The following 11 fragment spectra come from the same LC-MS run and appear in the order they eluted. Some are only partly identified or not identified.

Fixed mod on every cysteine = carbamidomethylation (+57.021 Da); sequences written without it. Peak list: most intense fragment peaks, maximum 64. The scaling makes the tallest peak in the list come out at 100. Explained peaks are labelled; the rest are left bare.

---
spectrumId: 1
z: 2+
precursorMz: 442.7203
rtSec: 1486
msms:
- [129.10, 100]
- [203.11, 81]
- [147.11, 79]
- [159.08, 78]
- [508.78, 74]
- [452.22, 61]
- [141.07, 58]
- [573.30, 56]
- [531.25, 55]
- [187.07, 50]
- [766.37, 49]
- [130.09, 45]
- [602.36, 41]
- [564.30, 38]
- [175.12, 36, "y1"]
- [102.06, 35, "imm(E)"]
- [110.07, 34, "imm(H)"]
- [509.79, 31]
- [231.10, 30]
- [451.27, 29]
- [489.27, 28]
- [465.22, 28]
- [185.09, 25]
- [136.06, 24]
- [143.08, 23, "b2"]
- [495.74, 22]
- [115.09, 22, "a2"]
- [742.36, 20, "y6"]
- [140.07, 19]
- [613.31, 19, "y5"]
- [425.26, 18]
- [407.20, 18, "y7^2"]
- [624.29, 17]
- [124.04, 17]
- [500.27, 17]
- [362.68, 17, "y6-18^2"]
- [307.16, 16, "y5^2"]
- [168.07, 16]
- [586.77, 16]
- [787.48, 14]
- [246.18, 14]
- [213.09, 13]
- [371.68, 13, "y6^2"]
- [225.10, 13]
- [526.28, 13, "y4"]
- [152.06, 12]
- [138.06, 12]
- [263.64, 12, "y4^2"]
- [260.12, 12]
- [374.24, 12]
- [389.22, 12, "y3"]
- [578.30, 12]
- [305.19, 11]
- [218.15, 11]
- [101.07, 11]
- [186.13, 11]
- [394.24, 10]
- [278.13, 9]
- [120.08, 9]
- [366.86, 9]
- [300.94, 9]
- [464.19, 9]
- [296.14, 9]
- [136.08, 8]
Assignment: AAESHVDR
Probability: 90%
Chemical formula: C35H57N13O14; Precursor error: +12.7 ppm; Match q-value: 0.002; Peptide ends: one end was not made by the enzyme; Order taken from the database: V6-D7

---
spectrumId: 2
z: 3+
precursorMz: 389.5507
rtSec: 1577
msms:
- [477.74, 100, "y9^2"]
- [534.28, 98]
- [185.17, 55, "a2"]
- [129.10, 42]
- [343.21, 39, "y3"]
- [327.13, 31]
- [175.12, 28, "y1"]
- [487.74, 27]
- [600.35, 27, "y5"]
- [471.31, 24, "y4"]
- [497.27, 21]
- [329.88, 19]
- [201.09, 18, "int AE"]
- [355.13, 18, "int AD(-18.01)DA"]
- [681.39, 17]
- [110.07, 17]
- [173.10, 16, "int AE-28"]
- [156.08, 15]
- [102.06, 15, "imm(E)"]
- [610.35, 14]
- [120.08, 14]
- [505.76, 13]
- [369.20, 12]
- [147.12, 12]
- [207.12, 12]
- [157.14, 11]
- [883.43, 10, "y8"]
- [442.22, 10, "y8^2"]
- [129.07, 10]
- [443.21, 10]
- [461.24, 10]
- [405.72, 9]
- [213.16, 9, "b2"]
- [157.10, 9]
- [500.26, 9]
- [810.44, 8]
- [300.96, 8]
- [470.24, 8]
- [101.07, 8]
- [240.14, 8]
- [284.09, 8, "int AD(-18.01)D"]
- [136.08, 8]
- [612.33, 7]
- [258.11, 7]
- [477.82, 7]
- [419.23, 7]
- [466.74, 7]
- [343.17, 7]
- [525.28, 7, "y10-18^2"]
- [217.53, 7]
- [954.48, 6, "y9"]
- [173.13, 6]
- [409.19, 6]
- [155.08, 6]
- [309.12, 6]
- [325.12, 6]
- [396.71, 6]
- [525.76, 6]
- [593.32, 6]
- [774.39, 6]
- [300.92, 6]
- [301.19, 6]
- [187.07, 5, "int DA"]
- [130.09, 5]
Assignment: VLAD(-18.01)DAEKPAR
Probability: 45%
Not ruled out: VLADD(-18.01)AEKPAR (confidence 40%)
The peaks do not settle the modification site.

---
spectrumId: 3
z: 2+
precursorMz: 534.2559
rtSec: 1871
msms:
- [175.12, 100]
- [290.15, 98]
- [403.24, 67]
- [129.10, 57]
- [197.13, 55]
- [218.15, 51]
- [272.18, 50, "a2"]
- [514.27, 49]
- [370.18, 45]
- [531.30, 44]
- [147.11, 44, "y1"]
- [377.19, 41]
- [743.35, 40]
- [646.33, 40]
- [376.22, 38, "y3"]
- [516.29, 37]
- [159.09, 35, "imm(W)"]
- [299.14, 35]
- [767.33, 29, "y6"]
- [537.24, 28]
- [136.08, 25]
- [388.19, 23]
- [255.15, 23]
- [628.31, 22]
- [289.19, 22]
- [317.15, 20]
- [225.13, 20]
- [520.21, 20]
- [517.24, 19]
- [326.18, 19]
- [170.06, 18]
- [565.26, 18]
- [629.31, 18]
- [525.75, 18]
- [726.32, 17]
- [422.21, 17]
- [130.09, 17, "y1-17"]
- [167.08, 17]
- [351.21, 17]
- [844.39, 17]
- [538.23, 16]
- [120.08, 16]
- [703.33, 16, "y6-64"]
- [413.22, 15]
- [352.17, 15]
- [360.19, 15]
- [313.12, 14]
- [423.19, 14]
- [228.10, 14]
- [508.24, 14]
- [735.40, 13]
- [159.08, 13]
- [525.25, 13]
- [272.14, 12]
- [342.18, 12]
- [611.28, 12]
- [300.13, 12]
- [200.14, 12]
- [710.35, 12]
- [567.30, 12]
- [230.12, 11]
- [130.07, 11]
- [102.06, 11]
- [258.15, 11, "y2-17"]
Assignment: WIM(+15.99)DETQK isolated at M+1
Probability: 35%

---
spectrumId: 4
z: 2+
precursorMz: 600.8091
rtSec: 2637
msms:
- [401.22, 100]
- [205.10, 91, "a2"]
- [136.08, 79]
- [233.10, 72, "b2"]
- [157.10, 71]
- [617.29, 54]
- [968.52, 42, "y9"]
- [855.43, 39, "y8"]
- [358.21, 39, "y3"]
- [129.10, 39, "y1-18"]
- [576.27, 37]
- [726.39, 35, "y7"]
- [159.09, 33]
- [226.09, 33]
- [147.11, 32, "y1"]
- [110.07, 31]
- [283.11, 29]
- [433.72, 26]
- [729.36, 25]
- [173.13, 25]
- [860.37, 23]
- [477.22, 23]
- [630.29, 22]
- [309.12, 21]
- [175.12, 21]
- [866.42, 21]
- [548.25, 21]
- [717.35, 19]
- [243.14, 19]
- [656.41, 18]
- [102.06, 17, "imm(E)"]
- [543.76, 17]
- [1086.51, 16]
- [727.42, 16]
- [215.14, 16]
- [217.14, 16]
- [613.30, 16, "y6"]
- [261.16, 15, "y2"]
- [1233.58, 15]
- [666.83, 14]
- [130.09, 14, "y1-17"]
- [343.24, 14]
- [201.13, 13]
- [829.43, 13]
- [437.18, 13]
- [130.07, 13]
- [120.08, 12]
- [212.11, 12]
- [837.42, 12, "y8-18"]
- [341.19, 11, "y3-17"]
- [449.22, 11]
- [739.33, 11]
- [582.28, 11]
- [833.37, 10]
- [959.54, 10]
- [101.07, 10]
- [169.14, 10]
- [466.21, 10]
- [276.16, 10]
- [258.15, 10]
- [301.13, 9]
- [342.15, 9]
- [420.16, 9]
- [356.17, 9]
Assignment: TMIELD(-18.01)GTPNK
Probability: 45%
Not ruled out: TMIELDGT(-18.01)PNK (confidence 45%)
The peaks do not settle the modification site.

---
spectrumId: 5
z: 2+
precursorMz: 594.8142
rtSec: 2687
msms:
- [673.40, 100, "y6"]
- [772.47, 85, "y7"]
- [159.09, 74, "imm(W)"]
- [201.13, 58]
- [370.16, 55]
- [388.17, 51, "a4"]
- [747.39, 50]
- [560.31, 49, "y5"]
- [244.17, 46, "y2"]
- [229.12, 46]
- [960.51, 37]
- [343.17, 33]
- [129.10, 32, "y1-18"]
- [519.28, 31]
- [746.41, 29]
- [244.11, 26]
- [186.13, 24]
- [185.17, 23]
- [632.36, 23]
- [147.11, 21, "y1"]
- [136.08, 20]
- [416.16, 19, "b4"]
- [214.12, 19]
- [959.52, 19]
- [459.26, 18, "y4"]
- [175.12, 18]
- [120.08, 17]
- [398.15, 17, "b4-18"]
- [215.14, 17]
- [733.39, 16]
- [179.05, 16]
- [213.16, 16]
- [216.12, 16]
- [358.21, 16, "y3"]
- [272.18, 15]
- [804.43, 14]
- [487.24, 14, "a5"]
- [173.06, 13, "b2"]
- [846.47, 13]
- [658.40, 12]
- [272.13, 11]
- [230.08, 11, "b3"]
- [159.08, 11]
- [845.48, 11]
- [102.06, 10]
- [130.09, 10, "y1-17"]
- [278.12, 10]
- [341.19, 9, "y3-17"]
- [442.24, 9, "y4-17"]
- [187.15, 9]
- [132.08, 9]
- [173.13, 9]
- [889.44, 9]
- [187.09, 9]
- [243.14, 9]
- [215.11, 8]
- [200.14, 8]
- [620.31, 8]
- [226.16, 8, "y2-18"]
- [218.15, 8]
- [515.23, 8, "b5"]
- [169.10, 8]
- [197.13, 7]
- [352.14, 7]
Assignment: GDGWVLTTNPK isolated at M+1
Probability: 99%
Chemical formula: C53H82N14O17; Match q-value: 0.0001; Order taken from the database: G1-D2

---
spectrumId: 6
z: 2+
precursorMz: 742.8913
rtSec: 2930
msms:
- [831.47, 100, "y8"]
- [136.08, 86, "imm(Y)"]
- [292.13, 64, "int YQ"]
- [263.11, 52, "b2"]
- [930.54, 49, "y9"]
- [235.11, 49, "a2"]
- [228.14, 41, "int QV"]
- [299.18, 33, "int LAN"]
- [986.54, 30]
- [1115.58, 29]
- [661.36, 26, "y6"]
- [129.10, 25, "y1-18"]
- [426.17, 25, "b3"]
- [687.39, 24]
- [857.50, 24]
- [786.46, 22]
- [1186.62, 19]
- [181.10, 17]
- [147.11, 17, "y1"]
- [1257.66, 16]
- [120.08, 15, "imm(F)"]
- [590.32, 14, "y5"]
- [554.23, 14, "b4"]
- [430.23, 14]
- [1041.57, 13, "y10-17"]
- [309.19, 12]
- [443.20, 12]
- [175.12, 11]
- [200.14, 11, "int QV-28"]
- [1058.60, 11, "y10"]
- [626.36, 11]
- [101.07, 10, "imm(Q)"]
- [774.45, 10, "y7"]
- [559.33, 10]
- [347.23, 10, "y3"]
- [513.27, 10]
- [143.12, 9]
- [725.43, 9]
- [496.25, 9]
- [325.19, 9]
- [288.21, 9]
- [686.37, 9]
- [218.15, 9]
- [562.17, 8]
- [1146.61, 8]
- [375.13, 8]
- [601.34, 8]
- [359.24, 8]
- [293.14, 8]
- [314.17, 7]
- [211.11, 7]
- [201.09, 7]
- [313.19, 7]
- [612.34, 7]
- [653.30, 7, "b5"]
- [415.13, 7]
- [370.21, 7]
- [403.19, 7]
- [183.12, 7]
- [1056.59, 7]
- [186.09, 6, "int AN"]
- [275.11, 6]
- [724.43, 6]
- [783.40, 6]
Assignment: DFYQVGLANETVK isolated at M+1
Probability: 99%
Chemical formula: C67H102N16O22; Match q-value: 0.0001; Order taken from the database: D1-F2, N9-E10, T11-V12

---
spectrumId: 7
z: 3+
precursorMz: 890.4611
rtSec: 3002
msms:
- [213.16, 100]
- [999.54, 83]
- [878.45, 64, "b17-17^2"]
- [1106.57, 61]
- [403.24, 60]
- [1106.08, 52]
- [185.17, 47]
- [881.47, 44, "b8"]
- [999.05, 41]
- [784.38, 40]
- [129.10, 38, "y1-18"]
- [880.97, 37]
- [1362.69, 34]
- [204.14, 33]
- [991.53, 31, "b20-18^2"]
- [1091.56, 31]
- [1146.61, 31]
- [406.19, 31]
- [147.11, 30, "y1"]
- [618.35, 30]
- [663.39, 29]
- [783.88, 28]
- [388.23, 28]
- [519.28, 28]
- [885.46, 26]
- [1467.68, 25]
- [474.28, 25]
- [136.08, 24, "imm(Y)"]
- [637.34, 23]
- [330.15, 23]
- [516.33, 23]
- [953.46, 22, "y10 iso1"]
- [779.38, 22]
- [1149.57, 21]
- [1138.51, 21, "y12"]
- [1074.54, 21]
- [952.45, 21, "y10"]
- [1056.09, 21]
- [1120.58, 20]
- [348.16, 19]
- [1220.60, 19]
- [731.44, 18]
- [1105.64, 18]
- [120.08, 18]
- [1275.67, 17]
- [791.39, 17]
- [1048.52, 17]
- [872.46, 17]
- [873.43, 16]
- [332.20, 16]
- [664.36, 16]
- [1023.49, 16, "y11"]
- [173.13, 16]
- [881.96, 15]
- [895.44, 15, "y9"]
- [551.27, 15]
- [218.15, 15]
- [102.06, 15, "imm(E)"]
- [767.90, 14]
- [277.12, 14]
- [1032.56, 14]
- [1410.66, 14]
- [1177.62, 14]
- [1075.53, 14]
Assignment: KPLGEQIN(+0.98)YTITGIDAGGGIM(+15.99)SATDK isolated at M+2
Probability: 30%
Not ruled out: KPLGEQINYTITGIDAGGGIM(+15.99)SATDK isolated at M+3 (confidence 20%); KPLGEQ(+0.98)INYTITGIDAGGGIM(+15.99)SATDK isolated at M+2 (confidence 10%)
Either deamidation, or the instrument picked a heavier isotope.

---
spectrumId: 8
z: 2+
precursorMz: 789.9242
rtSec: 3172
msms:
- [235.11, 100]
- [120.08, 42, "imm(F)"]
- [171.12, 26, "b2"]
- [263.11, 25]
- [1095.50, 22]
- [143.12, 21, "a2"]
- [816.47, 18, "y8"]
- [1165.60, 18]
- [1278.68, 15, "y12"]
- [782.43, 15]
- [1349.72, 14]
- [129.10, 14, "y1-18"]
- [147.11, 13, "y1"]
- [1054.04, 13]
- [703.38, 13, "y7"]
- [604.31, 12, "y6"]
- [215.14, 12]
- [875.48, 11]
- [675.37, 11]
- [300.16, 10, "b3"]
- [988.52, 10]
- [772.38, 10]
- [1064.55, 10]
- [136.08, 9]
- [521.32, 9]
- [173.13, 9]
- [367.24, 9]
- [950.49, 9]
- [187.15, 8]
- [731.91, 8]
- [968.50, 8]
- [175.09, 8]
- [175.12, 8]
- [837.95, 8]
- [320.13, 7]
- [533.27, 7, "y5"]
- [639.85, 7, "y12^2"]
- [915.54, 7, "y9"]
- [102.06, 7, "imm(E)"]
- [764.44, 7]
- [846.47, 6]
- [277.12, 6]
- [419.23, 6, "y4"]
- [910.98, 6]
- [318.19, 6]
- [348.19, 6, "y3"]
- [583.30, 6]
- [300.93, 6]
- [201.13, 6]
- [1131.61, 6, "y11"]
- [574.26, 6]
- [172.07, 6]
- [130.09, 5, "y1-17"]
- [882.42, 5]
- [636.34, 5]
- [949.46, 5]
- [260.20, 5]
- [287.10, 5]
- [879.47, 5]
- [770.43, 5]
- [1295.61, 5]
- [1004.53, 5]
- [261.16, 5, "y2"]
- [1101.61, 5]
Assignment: GLEFDTVIVANASNK isolated at M+1
Probability: 99%
Chemical formula: C69H112N18O24; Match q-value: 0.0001; Order taken from the database: G1-L2, D5-T6

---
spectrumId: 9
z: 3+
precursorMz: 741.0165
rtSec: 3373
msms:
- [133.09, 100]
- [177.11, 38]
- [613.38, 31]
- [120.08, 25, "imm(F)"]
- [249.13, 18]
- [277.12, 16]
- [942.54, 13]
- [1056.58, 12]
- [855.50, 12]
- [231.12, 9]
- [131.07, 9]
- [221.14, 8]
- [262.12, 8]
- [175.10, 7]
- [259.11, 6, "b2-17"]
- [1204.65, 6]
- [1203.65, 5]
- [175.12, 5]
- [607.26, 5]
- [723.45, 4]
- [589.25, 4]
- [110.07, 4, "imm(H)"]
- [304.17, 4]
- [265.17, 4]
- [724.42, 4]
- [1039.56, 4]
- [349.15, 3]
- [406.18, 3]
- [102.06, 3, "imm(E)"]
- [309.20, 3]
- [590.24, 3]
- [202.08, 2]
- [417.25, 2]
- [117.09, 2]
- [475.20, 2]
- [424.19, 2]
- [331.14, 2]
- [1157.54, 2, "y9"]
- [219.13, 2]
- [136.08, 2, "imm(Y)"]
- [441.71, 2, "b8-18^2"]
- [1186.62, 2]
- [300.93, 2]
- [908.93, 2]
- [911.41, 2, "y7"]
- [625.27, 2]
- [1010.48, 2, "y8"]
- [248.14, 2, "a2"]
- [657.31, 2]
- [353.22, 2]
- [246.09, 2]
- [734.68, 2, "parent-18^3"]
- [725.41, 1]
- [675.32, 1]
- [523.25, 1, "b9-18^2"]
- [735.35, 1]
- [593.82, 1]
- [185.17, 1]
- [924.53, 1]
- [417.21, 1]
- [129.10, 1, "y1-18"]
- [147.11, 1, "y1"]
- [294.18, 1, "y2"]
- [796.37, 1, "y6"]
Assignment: QFEGTSLHYFVDNMEQFK isolated at M+1
Probability: 50%
Not ruled out: Q(+0.98)FEGTSLHYFVDNMEQFK (confidence 35%)
Either deamidation, or the instrument picked a heavier isotope.

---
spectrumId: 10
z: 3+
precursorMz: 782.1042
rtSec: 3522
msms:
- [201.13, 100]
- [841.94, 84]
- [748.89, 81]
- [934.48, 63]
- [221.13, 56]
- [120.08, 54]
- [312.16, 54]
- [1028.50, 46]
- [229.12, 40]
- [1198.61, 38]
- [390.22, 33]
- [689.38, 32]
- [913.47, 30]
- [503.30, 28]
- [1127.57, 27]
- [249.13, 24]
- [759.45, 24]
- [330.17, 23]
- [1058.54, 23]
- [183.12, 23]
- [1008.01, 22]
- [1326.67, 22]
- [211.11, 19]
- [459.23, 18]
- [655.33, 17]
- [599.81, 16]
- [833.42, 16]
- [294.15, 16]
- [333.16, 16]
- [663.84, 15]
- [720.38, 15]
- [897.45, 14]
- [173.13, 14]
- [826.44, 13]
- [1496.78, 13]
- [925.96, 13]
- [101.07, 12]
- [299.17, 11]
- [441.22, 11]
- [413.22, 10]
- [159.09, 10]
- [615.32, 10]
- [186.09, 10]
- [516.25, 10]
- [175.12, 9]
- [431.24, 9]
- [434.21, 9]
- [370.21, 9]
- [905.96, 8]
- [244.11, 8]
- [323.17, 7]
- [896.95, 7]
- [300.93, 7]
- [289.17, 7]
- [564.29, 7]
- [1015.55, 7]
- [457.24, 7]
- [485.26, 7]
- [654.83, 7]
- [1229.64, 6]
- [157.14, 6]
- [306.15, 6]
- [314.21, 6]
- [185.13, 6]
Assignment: not identified

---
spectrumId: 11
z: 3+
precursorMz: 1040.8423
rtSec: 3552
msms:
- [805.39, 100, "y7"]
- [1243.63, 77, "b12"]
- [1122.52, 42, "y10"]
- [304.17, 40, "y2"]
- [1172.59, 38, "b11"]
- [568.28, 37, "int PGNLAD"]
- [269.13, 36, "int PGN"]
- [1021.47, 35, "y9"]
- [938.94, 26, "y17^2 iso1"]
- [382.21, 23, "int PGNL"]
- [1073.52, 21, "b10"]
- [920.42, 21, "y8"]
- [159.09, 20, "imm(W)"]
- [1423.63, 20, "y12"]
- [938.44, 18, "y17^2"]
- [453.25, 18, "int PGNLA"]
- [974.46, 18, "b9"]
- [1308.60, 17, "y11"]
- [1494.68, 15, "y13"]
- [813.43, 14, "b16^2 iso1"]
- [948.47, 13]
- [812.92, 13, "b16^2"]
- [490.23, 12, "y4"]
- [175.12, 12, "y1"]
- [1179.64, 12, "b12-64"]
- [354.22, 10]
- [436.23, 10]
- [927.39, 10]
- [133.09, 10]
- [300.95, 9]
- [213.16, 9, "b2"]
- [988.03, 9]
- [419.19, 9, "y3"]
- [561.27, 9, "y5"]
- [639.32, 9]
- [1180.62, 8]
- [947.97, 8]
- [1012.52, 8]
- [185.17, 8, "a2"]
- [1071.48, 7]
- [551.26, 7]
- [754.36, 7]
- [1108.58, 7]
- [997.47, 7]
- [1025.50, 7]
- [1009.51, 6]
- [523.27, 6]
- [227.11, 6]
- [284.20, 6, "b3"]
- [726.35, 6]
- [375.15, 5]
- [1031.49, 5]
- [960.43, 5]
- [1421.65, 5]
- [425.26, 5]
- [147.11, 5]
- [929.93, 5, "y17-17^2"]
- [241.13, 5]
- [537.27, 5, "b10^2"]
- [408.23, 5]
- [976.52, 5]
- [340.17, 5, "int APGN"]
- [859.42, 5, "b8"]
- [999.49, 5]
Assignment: VLAFSGHM(+15.99)DVVAPGNLADWTTDPFAADER isolated at M+2
Probability: 90%
Not ruled out: VLAFSGH(+15.99)MDVVAPGNLADWTTDPFAADER isolated at M+2 (confidence 5%)
The peaks do not settle the modification site.
Chemical formula: C138H204N36O45S; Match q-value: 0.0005; Order taken from the database: V1-L2, F4-M8, P13-L16, P23-F24

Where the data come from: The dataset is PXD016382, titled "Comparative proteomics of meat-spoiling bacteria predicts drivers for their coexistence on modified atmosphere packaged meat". Sample conditions: material: bacterial cells; medium: meat simulation medium; time: exponential growth phase. Cleaved with trypsin. Instrument: Q Exactive HF-X (fragmentation by HCD).